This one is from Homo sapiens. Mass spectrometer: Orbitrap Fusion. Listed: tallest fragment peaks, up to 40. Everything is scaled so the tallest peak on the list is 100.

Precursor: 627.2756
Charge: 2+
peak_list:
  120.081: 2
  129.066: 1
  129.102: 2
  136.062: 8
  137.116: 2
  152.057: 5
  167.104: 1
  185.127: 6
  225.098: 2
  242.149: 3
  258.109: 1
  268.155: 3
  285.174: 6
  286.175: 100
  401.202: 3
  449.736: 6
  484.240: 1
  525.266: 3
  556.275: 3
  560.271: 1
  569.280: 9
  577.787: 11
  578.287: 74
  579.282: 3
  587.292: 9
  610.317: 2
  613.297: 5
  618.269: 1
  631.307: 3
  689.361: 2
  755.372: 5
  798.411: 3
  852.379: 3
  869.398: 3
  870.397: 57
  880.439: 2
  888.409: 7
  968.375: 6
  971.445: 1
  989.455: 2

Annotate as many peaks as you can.
185.127 y1, 286.175 y2, 401.202 y3, 129.066 b2, 258.109 b3, 525.266 b5, 968.375 b8, 484.240 y4-H3PO4, 631.307 y5-H3PO4, 449.736 y7-H3PO4++, 755.372 b7-H3PO4, 870.397 b8-H3PO4, 971.445 b9-H3PO4, 578.287 parent-H3PO4++, 618.269 parent-H2O++, 120.081 imm(F)

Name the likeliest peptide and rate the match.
{"AGETR[Label:13C(6)15N(4)]FT[Phospho]DTR[Label:13C(6)15N(4)]": "strong, 95%"}

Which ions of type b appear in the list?
b2, b3, b5 and b8.

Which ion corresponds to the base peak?
m/z 286.175 is identified as y2, representing the last 2 residues (TR), charge 1+.

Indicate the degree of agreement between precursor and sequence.
Referenced to the computed m/z of 627.2749, the error is +1.1 ppm.